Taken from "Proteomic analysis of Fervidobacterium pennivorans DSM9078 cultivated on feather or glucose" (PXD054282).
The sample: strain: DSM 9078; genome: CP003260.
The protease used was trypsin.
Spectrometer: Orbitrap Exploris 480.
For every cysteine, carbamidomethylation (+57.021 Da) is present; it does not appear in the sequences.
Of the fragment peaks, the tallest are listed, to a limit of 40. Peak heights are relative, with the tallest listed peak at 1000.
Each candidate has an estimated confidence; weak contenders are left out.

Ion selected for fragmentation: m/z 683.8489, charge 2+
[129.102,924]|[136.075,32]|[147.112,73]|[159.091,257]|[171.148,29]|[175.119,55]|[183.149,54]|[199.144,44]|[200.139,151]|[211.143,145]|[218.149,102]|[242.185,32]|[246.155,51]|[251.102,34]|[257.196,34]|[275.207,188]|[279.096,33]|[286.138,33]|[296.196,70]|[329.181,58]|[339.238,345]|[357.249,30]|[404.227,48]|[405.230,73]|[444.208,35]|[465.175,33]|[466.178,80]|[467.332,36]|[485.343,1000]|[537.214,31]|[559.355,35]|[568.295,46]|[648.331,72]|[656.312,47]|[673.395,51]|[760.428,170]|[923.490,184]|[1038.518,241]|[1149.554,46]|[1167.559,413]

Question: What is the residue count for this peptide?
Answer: It contains 12 residues.

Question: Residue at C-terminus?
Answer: Arginine, symbol R.

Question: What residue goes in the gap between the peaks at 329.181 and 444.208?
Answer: A gap of 115.027 fits aspartate (D), residue mass 115.027.

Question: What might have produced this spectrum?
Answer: AKEDYSNSLIAR
Confidence: very high
Next best: none found

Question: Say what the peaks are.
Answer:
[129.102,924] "?"|[136.075,32] "Imm-Y"|[147.112,73] "?"|[159.091,257] "?"|[171.148,29] "?"|[175.119,55] "y1"|[183.149,54] "?"|[199.144,44] "?"|[200.139,151] "b2"|[211.143,145] "?"|[218.149,102] "?"|[242.185,32] "?"|[246.155,51] "y2"|[251.102,34] "?"|[257.196,34] "?"|[275.207,188] "?"|[279.096,33] "?"|[286.138,33] "?"|[296.196,70] "?"|[329.181,58] "b3"|[339.238,345] "?"|[357.249,30] "?"|[404.227,48] "?"|[405.230,73] "?"|[444.208,35] "b4"|[465.175,33] "?"|[466.178,80] "?"|[467.332,36] "?"|[485.343,1000] "?"|[537.214,31] "?"|[559.355,35] "y5"|[568.295,46] "?"|[648.331,72] "y11(2+)"|[656.312,47] "?"|[673.395,51] "y6"|[760.428,170] "y7"|[923.490,184] "y8"|[1038.518,241] "y9"|[1149.554,46] "y10-18"|[1167.559,413] "y10"

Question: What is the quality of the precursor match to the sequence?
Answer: That is an error of -4.1 ppm, since the calculated m/z is 683.8517.